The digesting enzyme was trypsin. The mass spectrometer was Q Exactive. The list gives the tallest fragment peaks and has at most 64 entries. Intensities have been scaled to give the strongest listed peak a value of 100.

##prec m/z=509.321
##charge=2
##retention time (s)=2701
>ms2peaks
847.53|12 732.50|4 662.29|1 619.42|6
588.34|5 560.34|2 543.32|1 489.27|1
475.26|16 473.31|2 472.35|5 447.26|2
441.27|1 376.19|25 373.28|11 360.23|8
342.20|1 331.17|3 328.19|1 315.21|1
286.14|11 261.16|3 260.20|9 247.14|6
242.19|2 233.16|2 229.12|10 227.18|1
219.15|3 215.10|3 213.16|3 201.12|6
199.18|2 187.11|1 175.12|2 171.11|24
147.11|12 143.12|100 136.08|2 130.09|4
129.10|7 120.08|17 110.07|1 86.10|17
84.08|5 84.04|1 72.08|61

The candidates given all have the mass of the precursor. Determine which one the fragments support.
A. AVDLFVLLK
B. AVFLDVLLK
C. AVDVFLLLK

Final answer: A, AVDLFVLLK.

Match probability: 0.99
Annotated peaks: 72.08 (imm(V)); 84.08 (imm(K-NH3)); 86.10 (imm(L/I)); 120.08 (imm(F)); 129.10 (y_1-H2O); 130.09 (y_1-NH3); 143.12 (a_2); 147.11 (y_1); 171.11 (b_2); 187.11 (int. VD-CO); 199.18 (int. LL-CO); 201.12 (int. DL-CO); 213.16 (int. VL); 215.10 (int. VD); 219.15 (int. FV-CO); 227.18 (int. LL); 229.12 (int. DL); 233.16 (int. LF-CO); 242.19 (y_2-H2O); 247.14 (int. FV); 260.20 (y_2); 261.16 (int. LF); 286.14 (b_3); 328.19 (int. VDL); 360.23 (int. LFV); 373.28 (y_3); 376.19 (int. DLF); 472.35 (y_4); 473.31 (int. LFVL); 475.26 (int. VDLF); 619.42 (y_5); 732.50 (y_6); 847.53 (y_7)